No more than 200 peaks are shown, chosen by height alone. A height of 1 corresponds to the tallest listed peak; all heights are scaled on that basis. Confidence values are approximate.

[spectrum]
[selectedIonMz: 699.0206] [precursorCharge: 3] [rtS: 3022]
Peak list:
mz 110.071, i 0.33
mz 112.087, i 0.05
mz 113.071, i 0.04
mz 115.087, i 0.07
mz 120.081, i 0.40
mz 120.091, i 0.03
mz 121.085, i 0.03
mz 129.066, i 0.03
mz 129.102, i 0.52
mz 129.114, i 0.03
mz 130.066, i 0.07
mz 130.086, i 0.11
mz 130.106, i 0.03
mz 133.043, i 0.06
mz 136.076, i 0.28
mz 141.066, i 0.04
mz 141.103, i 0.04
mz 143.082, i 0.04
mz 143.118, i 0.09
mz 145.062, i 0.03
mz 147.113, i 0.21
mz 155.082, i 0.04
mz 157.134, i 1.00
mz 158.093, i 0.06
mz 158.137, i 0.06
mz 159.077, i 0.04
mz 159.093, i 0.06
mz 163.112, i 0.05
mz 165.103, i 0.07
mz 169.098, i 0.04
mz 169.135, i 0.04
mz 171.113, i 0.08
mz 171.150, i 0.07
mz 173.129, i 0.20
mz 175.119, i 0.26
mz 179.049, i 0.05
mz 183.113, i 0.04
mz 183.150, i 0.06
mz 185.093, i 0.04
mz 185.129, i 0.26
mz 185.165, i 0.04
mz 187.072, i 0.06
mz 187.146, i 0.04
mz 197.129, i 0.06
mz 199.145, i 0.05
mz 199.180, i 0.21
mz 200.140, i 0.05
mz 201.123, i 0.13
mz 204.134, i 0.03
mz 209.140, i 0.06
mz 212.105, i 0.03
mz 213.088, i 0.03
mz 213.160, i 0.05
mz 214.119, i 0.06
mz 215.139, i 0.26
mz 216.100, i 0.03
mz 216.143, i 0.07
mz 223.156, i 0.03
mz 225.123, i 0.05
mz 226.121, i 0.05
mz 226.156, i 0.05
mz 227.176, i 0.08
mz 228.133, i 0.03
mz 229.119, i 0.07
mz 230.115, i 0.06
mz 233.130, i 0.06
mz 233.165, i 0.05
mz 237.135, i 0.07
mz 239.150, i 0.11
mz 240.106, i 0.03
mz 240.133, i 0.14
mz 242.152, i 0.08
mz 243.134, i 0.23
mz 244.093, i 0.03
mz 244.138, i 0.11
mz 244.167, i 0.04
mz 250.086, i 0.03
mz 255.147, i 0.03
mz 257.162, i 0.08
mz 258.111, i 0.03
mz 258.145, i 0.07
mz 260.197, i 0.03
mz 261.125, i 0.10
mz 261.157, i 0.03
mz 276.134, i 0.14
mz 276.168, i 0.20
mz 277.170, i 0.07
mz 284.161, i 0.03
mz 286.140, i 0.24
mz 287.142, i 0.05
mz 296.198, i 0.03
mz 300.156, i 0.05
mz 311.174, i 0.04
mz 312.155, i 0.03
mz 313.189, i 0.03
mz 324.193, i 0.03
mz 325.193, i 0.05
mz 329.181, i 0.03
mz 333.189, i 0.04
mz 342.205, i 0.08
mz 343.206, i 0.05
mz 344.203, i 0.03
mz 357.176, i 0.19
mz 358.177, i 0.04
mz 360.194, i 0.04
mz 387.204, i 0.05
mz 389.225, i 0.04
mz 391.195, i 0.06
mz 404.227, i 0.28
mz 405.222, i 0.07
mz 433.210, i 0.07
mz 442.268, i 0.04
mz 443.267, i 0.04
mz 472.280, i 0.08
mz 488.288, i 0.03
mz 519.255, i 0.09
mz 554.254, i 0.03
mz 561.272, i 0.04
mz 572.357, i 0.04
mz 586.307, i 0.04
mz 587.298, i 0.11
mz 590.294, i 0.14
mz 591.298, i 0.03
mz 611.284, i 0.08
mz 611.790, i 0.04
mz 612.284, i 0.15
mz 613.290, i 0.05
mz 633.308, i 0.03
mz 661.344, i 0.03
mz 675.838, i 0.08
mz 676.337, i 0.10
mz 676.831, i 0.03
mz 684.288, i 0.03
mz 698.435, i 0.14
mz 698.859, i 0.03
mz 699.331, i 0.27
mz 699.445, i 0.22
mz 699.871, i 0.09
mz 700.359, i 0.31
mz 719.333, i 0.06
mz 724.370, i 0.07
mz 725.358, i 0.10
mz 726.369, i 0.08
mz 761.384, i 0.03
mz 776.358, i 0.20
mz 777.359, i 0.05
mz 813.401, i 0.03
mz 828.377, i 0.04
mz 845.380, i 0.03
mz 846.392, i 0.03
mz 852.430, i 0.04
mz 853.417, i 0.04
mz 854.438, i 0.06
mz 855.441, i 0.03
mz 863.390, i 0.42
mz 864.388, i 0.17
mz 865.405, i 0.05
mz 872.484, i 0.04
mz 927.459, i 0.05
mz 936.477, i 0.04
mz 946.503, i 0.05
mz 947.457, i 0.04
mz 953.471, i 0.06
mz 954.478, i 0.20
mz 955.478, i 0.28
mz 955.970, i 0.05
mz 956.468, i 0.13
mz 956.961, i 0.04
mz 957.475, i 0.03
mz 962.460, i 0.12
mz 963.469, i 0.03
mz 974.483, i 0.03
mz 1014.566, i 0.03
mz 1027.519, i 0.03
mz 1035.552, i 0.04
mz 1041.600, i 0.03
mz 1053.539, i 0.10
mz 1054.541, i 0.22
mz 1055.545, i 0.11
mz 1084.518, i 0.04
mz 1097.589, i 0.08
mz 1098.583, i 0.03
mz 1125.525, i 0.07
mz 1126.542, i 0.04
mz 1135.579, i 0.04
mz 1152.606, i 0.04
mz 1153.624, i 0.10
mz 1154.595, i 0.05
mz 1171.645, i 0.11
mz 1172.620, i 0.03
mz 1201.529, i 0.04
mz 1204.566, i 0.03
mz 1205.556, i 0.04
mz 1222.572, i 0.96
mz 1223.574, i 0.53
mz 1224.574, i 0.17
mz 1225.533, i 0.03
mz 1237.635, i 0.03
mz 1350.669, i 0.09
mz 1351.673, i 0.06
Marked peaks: y1 = 175.119; y3 = 333.189; y4 = 404.227; y5 = 519.255; y6 = 590.294; y7 = 719.333; y8 = 776.358; y9 = 863.390; y10 = 962.460; y11 = 1125.525; y12 = 1222.572; y13 = 1350.669; y13++ = 675.838; y15++ = 813.401; y17++ = 927.459; b2 = 185.129; b3 = 242.152; b4 = 357.176; y1-NH3 = 158.093; y4-NH3 = 387.204; y9-H2O = 845.380; y11-H2O++ = 554.254; y12-H2O = 1204.566; y12-NH3 = 1205.556; y18-NH3++ = 947.457; a2 = 157.134; a4 = 329.181; int(AAS-H2O) = 212.105; int(AAS) = 230.115; int(GEA) = 258.111; int(IGD) = 286.140; int(PYV) = 360.194; int(GDIF) = 433.210; int(KPYV) = 488.288; imm R-NH3 = 112.087; imm F = 120.081; imm R = 129.114; imm Y = 136.076; imm F isotope = 121.085; a2 isotope = 158.137; int(IGD) isotope = 287.142; b4 isotope = 358.177; y6 isotope = 591.298; y13++ isotope = 676.337; y8 isotope = 777.359; y9 isotope = 864.388; y10 isotope = 963.469; y12 isotope = 1223.574; y12 2nd isotope = 1224.574; y13 isotope = 1351.673
Ranked matches:
  AIGDIFQKPYVSGEADAASR - 99%
Calculated monoisotopic mass: 2094.0382 Da
Precursor mass error: +0.9 ppm
Intensity explained: 40%
Backbone bonds with an ion: 16 of 19
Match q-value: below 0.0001
Protein: Protein phosphatase 1F (PPM1F, G1SEK2)
Organism: Oryctolagus cuniculus
Neutral mass: 2094.040 Da

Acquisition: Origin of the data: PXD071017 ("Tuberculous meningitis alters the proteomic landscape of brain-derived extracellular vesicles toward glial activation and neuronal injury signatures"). Sample source (organism): Oryctolagus cuniculus. Recorded for this sample: material: brain-derived extracellular vesicles. The protease used was trypsin. MS used: Orbitrap Exploris 240.